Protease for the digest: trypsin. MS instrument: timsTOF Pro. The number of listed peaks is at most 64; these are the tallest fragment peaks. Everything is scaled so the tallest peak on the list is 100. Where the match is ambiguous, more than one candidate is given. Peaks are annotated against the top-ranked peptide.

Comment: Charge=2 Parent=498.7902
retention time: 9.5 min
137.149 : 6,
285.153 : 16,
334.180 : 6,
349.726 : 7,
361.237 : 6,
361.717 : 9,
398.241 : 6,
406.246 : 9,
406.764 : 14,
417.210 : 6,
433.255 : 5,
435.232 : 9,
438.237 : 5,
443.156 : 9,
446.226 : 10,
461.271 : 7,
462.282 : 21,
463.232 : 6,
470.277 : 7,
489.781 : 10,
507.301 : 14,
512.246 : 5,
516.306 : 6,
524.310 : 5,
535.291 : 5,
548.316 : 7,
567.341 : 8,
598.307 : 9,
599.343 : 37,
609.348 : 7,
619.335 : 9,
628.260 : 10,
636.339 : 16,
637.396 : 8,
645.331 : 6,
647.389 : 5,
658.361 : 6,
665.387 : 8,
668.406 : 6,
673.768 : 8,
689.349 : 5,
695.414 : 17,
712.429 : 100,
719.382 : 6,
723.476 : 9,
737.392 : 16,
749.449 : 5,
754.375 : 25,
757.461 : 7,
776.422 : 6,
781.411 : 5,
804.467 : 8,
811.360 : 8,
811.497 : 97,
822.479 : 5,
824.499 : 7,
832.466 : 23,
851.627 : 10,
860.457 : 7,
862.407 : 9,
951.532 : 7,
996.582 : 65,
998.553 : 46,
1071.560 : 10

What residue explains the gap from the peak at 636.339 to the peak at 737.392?
gap=101.053; residue=threonine (T); residue mass=101.048

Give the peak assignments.
y3 (361.237); y4 (462.282); y5 (599.343); y6 (712.429); y7 (811.497); y7^2 (406.246); y8^2 (470.277); b3 (285.153); b4 (398.241); b5 (535.291); b6 (636.339); b7 (737.392); y6-NH3 (695.414); y8-H2O^2 (461.271); b7-H2O (719.382); b8-H2O (832.466); a5 (507.301); precursor-H2O^2 (489.781)

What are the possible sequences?
GQVLHTTIK
Probability: 0.99

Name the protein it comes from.
Clathrin heavy chain (PDIGIT_LOCUS14676, A0A9W4XRF2), residues 330 to 338.

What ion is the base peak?
The ion observed at m/z 712.429 is y6. It represents the last 6 residues (LHTTIK), charge 1+.

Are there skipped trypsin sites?
None present.

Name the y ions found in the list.
y3, y4, y5, y6, y7 and y8.